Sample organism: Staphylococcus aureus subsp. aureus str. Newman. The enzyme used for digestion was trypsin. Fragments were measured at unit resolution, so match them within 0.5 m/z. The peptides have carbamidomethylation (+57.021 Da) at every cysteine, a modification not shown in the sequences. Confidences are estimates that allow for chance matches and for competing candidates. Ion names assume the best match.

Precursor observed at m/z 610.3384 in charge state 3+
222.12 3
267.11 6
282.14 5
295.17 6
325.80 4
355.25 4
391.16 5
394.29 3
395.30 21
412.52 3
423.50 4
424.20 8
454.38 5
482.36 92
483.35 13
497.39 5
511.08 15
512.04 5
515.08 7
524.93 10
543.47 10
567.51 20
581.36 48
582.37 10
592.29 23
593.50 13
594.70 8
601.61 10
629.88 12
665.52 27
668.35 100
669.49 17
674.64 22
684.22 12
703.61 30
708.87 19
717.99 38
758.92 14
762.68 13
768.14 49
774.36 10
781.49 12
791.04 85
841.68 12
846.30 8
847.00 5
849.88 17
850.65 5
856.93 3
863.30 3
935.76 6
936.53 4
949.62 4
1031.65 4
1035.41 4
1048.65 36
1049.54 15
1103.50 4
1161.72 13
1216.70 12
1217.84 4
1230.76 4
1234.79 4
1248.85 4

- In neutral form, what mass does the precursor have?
  The calculation (m/z − 1.00728) × 3 returns 1827.993 Da.

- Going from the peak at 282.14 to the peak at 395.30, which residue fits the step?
  The gap amounts to 113.16; the matching residue is leucine or isoleucine (L/I) at residue mass 113.08.

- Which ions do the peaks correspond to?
  267.11 a2+
282.14 y2+
295.17 b2+
395.30 y3+
424.20 b3+
482.36 y4+
483.35 y4+ isotope
524.93 b8++
581.36 y5+
582.37 y5+ isotope
629.88 y11++
665.52 b11-H2O++
668.35 y6+
669.49 y6+ isotope
674.64 b11++
684.22 b5+
703.61 y12++
708.87 b12-H2O++
717.99 b12++
768.14 y13++
774.36 b13++
781.49 y7+
849.88 y14++
1048.65 b8+
1049.54 b8+ isotope
1161.72 b9+
1230.76 b10-H2O+
1248.85 b10+

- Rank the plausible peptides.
    MYEFLDK[+8.0142]LISVSLPR[+10.0083] | 99%

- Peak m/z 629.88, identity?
  The ion y11++ accounts for m/z 629.88: the last 11 residues (LDKLISVSLPR), charge 2+.

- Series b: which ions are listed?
  b2, b3, b5, b8, b9, b10, b11, b12 and b13.